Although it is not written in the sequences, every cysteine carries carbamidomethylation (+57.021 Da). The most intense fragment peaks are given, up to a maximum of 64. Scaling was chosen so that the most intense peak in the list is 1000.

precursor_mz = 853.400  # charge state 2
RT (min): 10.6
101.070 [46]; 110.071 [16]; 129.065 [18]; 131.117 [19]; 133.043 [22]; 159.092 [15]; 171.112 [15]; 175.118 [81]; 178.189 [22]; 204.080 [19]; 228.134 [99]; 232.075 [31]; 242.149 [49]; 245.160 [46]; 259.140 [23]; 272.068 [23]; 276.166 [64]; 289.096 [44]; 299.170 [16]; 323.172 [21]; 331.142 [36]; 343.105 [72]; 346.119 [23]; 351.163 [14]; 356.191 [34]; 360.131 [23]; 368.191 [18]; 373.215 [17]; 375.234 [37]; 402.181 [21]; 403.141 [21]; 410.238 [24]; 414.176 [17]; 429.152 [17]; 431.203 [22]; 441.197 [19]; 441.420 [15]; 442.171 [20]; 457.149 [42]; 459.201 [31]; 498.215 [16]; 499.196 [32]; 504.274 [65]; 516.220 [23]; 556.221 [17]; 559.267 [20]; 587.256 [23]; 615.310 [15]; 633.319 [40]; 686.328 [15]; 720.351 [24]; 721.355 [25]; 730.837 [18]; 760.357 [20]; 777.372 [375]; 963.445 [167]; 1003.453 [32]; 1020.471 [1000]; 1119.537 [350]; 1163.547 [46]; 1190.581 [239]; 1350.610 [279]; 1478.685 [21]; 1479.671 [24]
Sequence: GGLQCAVGWGSEEVTR (confidence 99%)
Modified residues: only the fixed ones
Elemental formula: C71H112N22O25S
Theoretical neutral mass: 1704.7890 Da
Cleavages seen: 13 of 15
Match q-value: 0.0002
Measured neutral mass: 1704.785 Da
Residues the ladder does not order: G1-L3
Fragment annotation: 175.118 [y1+]; 276.166 [y2+]; 375.234 [y3+]; 504.274 [y4+]; 633.319 [y5+]; 720.351 [y6+]; 777.372 [y7+]; 963.445 [y8+]; 1020.471 [y9+]; 1119.537 [y10+]; 1190.581 [y11+]; 1350.610 [y12+]; 228.134 [b3+]; 356.191 [b4+]; 516.220 [b5+]; 587.256 [b6+]; 686.328 [b7+]; 259.140 [y2-NH3+]; 615.310 [y5-H2O+]; 1003.453 [y9-NH3+]; 730.837 [y13-H2O++]; 498.215 [b5-H2O+]; 499.196 [b5-NH3+]; 559.267 [a6+]; 171.112 [internal GL]; 204.080 [internal CA-CO]; 232.075 [internal CA]; 242.149 [internal LQ]; 289.096 [internal QC]; 299.170 [internal GLQ]; 331.142 [internal CAV]; 360.131 [internal QCA]; 402.181 [internal LQC]; 459.201 [internal GLQC]; 101.070 [imm Q]; 133.043 [imm C(cam)]; 159.092 [imm W]

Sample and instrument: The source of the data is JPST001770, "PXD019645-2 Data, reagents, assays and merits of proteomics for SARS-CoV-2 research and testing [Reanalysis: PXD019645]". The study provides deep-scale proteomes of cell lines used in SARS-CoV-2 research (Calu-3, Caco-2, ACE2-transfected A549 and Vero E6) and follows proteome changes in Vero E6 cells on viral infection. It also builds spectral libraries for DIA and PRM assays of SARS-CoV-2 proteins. The proteins were cleaved with trypsin. Acquired on Orbitrap Fusion Lumos.